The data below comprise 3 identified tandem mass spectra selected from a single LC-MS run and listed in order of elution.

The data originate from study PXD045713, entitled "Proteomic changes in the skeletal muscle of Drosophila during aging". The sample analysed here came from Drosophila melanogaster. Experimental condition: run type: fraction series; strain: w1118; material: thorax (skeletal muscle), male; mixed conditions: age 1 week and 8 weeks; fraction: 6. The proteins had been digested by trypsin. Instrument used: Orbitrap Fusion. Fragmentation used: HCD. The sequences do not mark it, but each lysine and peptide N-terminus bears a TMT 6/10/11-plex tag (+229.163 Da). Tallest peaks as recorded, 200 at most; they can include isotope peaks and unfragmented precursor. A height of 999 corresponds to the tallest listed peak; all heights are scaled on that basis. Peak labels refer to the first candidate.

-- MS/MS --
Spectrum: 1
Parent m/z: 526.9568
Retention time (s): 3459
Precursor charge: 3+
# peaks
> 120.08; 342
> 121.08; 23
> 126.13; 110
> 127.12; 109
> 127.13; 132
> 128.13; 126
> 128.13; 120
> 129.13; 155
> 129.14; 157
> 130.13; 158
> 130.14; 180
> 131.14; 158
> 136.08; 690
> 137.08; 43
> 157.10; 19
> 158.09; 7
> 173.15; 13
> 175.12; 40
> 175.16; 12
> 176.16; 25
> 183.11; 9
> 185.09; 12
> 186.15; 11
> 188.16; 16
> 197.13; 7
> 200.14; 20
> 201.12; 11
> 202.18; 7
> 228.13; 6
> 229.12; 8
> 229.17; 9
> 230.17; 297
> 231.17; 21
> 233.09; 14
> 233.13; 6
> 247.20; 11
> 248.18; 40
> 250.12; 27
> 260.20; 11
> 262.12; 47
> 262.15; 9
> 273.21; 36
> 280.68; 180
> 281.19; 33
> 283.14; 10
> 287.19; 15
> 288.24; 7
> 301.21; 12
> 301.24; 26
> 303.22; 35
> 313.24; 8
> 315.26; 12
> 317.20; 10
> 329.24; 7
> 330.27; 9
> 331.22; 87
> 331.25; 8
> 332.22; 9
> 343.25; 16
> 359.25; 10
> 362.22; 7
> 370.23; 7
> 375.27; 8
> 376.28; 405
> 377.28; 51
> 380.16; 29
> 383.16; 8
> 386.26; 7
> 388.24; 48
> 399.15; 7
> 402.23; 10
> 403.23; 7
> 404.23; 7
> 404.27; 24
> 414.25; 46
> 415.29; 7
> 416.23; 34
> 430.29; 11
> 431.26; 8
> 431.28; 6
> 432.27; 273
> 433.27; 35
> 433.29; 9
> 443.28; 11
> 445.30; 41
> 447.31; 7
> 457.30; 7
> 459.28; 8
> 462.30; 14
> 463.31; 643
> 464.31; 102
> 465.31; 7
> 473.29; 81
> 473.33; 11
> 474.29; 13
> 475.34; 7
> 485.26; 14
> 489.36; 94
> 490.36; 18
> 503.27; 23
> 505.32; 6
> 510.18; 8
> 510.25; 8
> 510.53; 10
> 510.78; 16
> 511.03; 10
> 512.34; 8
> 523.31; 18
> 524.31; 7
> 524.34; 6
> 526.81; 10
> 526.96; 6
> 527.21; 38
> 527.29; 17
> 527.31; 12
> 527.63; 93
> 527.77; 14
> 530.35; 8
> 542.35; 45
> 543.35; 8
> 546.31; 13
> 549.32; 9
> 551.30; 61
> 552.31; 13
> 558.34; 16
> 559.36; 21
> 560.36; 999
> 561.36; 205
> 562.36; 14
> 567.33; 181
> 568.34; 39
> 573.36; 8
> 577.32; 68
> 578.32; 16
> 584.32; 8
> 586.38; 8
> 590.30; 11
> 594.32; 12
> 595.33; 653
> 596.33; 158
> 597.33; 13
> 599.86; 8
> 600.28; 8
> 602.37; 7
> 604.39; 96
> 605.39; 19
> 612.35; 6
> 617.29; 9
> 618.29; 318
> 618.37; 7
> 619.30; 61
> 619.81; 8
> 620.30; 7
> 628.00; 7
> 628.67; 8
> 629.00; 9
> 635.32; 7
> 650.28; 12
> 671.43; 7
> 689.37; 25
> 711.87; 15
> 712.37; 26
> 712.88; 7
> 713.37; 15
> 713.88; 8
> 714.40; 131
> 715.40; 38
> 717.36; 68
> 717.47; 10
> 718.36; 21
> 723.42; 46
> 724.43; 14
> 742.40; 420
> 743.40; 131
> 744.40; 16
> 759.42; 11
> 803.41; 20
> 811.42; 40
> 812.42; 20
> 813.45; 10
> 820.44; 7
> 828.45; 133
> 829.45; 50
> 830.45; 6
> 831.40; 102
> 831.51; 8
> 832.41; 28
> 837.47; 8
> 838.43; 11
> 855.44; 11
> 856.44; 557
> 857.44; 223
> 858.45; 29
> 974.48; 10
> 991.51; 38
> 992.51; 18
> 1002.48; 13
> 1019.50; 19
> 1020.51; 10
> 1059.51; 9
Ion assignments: 120.08 [immonium F] | 121.08 [immonium F M+1] | 126.13 [reporter] | 127.12 [reporter] | 127.13 [reporter] | 128.13 [reporter] | 128.13 [reporter] | 129.13 [reporter] | 129.14 [reporter] | 130.13 [reporter] | 130.14 [reporter] | 131.14 [reporter] | 136.08 [immonium Y] | 137.08 [immonium Y M+1] | 157.10 [PS-CO internal] | 185.09 [PS internal] | 230.17 [tag ion] | 231.17 [tag ion M+1] | 262.12 [FN internal] | 280.68 [y3^2] | 281.19 [y3^2 M+1] | 303.22 [a1] | 331.22 [b1] | 332.22 [b1 M+1] | 359.25 [y1-NH3] | 362.22 [y4^2] | 376.28 [y1] | 377.28 [y1 M+1] | 404.27 [a2] | 414.25 [b2-H2O] | 432.27 [b2] | 433.27 [b2 M+1] | 445.30 [y2-H2O] | 463.31 [y2] | 464.31 [y2 M+1] | 465.31 [y2 M+2] | 526.96 [p^3] | 542.35 [y3-H2O] | 543.35 [y3-H2O M+1] | 560.36 [y3] | 561.36 [y3 M+1] | 562.36 [y3 M+2] | 567.33 [a3] | 568.34 [a3 M+1] | 577.32 [b3-H2O] | 578.32 [b3-H2O M+1] | 595.33 [b3] | 596.33 [b3 M+1] | 597.33 [b3 M+2] | 714.40 [a4] | 715.40 [a4 M+1] | 723.42 [y4] | 724.43 [y4 M+1] | 742.40 [b4] | 743.40 [b4 M+1] | 744.40 [b4 M+2] | 820.44 [y5-NH3] | 828.45 [a5] | 829.45 [a5 M+1] | 830.45 [a5 M+2] | 837.47 [y5] | 838.43 [b5-H2O] | 856.44 [b5] | 857.44 [b5 M+1] | 858.45 [b5 M+2] | 991.51 [a6] | 992.51 [a6 M+1] | 1002.48 [b6-NH3] | 1019.50 [b6] | 1020.51 [b6 M+1]
Ranking:
- TTYFNYPSK 0.99

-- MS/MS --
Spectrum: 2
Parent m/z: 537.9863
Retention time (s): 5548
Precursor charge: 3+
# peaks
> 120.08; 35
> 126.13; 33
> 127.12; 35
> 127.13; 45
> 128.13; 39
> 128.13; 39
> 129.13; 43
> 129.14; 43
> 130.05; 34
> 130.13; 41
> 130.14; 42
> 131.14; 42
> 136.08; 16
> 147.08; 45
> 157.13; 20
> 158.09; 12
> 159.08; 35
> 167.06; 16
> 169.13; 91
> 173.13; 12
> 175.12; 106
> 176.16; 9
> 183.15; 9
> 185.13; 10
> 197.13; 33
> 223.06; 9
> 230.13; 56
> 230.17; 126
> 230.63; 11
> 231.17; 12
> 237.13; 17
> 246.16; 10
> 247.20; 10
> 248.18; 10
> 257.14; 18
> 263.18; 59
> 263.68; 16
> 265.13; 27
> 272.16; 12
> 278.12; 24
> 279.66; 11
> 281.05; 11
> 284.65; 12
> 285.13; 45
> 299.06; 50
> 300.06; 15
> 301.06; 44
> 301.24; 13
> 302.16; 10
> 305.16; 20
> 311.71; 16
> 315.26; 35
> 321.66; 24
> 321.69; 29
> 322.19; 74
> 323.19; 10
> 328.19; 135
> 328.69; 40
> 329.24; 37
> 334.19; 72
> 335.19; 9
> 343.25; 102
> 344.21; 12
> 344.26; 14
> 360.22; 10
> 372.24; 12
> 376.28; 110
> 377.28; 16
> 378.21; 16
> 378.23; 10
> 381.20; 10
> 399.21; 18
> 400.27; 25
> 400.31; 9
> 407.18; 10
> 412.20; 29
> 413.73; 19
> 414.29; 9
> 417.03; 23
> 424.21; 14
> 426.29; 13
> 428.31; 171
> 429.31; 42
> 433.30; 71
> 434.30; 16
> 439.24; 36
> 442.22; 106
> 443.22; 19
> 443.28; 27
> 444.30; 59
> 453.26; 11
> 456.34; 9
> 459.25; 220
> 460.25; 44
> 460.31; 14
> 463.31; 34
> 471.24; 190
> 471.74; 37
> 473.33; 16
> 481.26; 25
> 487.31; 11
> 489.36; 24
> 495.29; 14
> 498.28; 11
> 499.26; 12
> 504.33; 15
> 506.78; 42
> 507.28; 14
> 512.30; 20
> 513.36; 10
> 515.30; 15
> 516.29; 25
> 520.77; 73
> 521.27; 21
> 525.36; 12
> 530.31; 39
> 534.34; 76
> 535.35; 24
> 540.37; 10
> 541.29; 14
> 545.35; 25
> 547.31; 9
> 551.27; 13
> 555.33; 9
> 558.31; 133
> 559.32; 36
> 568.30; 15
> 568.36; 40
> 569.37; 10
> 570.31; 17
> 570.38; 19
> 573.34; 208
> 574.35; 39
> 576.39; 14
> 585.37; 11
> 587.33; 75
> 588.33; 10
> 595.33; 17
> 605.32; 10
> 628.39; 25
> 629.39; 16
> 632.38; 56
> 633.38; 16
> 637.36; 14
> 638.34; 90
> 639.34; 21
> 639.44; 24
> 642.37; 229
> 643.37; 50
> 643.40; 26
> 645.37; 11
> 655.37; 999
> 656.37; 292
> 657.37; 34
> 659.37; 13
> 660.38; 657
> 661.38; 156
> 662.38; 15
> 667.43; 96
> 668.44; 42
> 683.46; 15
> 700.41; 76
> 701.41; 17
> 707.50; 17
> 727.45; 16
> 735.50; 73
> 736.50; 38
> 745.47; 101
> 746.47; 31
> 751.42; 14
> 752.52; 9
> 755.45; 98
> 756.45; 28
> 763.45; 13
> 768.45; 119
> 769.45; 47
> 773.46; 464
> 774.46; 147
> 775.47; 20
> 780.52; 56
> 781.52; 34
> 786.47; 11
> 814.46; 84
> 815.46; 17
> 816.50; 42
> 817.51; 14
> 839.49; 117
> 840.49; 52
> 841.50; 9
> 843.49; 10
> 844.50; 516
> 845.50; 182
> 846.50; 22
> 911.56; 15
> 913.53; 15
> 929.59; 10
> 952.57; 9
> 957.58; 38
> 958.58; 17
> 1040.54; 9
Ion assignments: 120.08 [immonium F] | 126.13 [reporter] | 127.12 [reporter] | 127.13 [reporter] | 128.13 [reporter] | 128.13 [reporter] | 129.13 [reporter] | 129.14 [reporter] | 130.13 [reporter] | 130.14 [reporter] | 131.14 [reporter] | 157.13 [LA-CO internal] | 158.09 [y1-NH3] | 169.13 [PV-CO internal] | 175.12 [y1] | 185.13 [LA internal] | 197.13 [PV internal] | 230.13 [y3^2] | 230.17 [tag ion] | 230.63 [y3^2 M+1] | 231.17 [tag ion M+1] | 237.13 [VH internal] | 257.14 [HF-CO internal] | 272.16 [SLA internal] | 279.66 [y4^2] | 285.13 [HF internal] | 305.16 [y2-NH3] | 315.26 [a1] | 322.19 [y2] | 323.19 [y2 M+1] | 328.19 [y5^2] | 328.69 [y5^2 M+1] | 334.19 [PVH internal] | 335.19 [PVH internal M+1] | 343.25 [b1] | 344.26 [b1 M+1] | 426.29 [b2-H2O] | 442.22 [y3-NH3] | 443.22 [y3-NH3 M+1] | 444.30 [b2] | 459.25 [y3] | 460.25 [y3 M+1] | 481.26 [PVHF internal] | 541.29 [y4-NH3] | 545.35 [a3] | 555.33 [b3-H2O] | 558.31 [y4] | 559.32 [y4 M+1] | 573.34 [b3] | 574.35 [b3 M+1] | 632.38 [a4] | 633.38 [a4 M+1] | 638.34 [y5-NH3] | 639.34 [y5-NH3 M+1] | 642.37 [b4-H2O] | 643.37 [b4-H2O M+1] | 655.37 [y5] | 656.37 [y5 M+1] | 657.37 [y5 M+2] | 660.38 [b4] | 661.38 [b4 M+1] | 662.38 [b4 M+2] | 745.47 [a5] | 746.47 [a5 M+1] | 751.42 [y6-NH3] | 755.45 [b5-H2O] | 756.45 [b5-H2O M+1] | 768.45 [y6] | 769.45 [y6 M+1] | 773.46 [b5] | 774.46 [b5 M+1] | 775.47 [b5 M+2] | 816.50 [a6] | 817.51 [a6 M+1] | 839.49 [y7] | 840.49 [y7 M+1] | 841.50 [y7 M+2] | 844.50 [b6] | 845.50 [b6 M+1] | 846.50 [b6 M+2] | 929.59 [a7] | 952.57 [y8] | 957.58 [b7] | 958.58 [b7 M+1]
Ranking:
- ITESLALPVHFR 0.99
Probable second peptide in the scan: NVSLGNVLANINR/3 at m/z 538.32, with 443.28 [b2] | 516.29 [y4] | 530.31 [b3] | 587.33 [y5] | 643.40 [b4] | 700.41 [y6] | 814.46 [b6] | 913.53 [b7]

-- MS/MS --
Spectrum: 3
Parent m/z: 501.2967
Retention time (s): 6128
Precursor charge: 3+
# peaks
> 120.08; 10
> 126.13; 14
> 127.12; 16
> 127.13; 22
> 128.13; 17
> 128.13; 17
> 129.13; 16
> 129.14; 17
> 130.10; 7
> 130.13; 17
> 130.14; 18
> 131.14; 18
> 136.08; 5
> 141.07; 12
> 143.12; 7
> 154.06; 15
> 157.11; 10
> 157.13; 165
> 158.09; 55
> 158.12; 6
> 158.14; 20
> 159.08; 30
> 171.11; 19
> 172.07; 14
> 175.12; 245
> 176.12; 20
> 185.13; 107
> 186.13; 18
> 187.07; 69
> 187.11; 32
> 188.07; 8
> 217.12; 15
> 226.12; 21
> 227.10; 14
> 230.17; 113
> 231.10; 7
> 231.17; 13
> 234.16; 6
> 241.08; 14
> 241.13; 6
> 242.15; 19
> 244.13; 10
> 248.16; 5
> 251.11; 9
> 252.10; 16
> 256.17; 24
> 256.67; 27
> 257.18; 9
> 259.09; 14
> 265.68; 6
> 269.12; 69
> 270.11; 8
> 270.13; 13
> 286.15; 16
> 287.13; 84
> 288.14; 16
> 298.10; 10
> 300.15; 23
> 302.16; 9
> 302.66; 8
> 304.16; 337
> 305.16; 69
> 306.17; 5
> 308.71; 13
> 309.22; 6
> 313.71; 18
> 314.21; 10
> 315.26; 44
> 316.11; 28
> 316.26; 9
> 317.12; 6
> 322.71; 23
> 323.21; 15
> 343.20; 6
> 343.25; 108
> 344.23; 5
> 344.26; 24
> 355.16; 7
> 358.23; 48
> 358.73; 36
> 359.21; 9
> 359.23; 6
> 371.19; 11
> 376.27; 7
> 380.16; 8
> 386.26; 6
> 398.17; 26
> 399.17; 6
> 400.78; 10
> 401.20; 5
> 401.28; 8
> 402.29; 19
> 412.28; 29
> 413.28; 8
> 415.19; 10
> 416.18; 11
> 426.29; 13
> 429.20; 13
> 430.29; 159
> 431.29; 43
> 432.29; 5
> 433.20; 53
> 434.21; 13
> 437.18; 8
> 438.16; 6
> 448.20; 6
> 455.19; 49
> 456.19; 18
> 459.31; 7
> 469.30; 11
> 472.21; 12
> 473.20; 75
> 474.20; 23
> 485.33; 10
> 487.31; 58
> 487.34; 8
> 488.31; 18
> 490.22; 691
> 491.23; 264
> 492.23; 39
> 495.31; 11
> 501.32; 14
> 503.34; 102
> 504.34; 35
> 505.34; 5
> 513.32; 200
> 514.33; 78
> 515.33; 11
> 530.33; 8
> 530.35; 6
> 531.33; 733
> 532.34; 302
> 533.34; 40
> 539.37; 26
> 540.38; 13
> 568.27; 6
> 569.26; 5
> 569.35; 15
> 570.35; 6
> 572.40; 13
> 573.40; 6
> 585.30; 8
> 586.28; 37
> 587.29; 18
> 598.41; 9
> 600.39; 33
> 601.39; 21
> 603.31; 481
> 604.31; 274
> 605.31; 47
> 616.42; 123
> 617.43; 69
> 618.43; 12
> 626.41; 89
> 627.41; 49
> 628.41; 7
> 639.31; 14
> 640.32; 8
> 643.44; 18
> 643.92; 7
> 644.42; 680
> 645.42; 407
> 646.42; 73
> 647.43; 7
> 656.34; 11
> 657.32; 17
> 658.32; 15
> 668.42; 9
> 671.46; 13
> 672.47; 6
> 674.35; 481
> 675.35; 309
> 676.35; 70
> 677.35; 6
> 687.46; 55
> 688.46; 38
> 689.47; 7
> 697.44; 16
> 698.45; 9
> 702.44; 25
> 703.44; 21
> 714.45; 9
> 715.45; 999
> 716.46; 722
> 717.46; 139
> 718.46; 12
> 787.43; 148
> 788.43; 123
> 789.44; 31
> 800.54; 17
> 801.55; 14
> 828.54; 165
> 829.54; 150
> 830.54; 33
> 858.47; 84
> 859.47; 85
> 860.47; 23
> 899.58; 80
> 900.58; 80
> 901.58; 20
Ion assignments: 126.13 [reporter] | 127.12 [reporter] | 127.13 [reporter] | 128.13 [reporter] | 128.13 [reporter] | 129.13 [reporter] | 129.14 [reporter] | 130.13 [reporter] | 130.14 [reporter] | 131.14 [reporter] | 143.12 [LG-CO internal] | 157.11 [y1-H2O] | 157.13 [IA-CO internal] | 158.09 [y1-NH3] | 158.14 [IA-CO internal M+1] | 159.08 [GE-CO internal] | 171.11 [LG internal] | 175.12 [y1] | 176.12 [y1 M+1] | 185.13 [IA internal] | 186.13 [IA internal M+1] | 187.07 [GE internal] | 188.07 [GE internal M+1] | 230.17 [tag ion] | 231.10 [EE-CO internal] | 231.17 [tag ion M+1] | 241.08 [EE-H2O internal] | 242.15 [ALG internal] | 256.17 [ALA internal] | 259.09 [EE internal] | 286.15 [y2-H2O] | 287.13 [y2-NH3] | 288.14 [y2-NH3 M+1] | 298.10 [GEE-H2O internal] | 300.15 [LGE internal] | 302.16 [y5^2] | 304.16 [y2] | 305.16 [y2 M+1] | 306.17 [y2 M+2] | 315.26 [a1] | 316.11 [GEE internal] | 316.26 [a1 M+1] | 317.12 [GEE internal M+1] | 343.25 [b1] | 344.26 [b1 M+1] | 371.19 [ALGE internal] | 402.29 [a2] | 412.28 [b2-H2O] | 413.28 [b2-H2O M+1] | 415.19 [y3-H2O] | 416.18 [y3-NH3] | 429.20 [LGEE internal] | 430.29 [b2] | 431.29 [b2 M+1] | 432.29 [b2 M+2] | 433.20 [y3] | 434.21 [y3 M+1] | 472.21 [y4-H2O] | 473.20 [y4-NH3] | 474.20 [y4-NH3 M+1] | 490.22 [y4] | 491.23 [y4 M+1] | 492.23 [y4 M+2] | 503.34 [a3] | 504.34 [a3 M+1] | 505.34 [a3 M+2] | 513.32 [b3-H2O] | 514.33 [b3-H2O M+1] | 515.33 [b3-H2O M+2] | 531.33 [b3] | 532.34 [b3 M+1] | 533.34 [b3 M+2] | 585.30 [y5-H2O] | 586.28 [y5-NH3] | 587.29 [y5-NH3 M+1] | 603.31 [y5] | 604.31 [y5 M+1] | 605.31 [y5 M+2] | 616.42 [a4] | 617.43 [a4 M+1] | 618.43 [a4 M+2] | 626.41 [b4-H2O] | 627.41 [b4-H2O M+1] | 628.41 [b4-H2O M+2] | 644.42 [b4] | 645.42 [b4 M+1] | 646.42 [b4 M+2] | 647.43 [b4 M+3] | 656.34 [y6-H2O] | 657.32 [y6-NH3] | 658.32 [y6-NH3 M+1] | 674.35 [y6] | 675.35 [y6 M+1] | 676.35 [y6 M+2] | 677.35 [y6 M+3] | 687.46 [a5] | 688.46 [a5 M+1] | 689.47 [a5 M+2] | 697.44 [b5-H2O] | 698.45 [b5-H2O M+1] | 715.45 [b5] | 716.46 [b5 M+1] | 717.46 [b5 M+2] | 718.46 [b5 M+3] | 787.43 [y7] | 788.43 [y7 M+1] | 789.44 [y7 M+2] | 800.54 [a6] | 801.55 [a6 M+1] | 828.54 [b6] | 829.54 [b6 M+1] | 830.54 [b6 M+2] | 858.47 [y8] | 859.47 [y8 M+1] | 860.47 [y8 M+2] | 899.58 [b7] | 900.58 [b7 M+1] | 901.58 [b7 M+2]
Ranking:
- LSTIALALGEER 0.99
Protein match: Serine/threonine-protein phosphatase PP2A 65 kDa regulatory subunit (Pp2A-29B, P36179)